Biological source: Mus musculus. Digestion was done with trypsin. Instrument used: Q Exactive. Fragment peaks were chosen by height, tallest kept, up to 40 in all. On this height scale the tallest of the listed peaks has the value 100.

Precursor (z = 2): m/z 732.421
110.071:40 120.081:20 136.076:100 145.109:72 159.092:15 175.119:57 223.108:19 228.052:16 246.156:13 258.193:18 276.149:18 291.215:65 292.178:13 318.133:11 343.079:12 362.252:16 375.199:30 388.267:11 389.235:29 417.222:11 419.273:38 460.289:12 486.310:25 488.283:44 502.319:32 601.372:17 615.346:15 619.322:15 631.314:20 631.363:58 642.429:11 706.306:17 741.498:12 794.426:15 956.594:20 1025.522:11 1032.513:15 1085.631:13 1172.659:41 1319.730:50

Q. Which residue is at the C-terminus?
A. R, that is, arginine.

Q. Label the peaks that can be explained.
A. F immonium = 120.081, whole tag = 145.109, y1+ = 175.119, b1+ = 292.178, y6+ = 642.429, y7+ = 741.498, y9+ = 956.594, y10+ = 1085.631, y11+ = 1172.659

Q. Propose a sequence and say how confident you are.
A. [iTRAQ4plex]-FSENTVIVGVVR (99%)

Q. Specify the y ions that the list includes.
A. y1, y6, y7, y9, y10 and y11.

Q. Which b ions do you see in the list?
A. b1.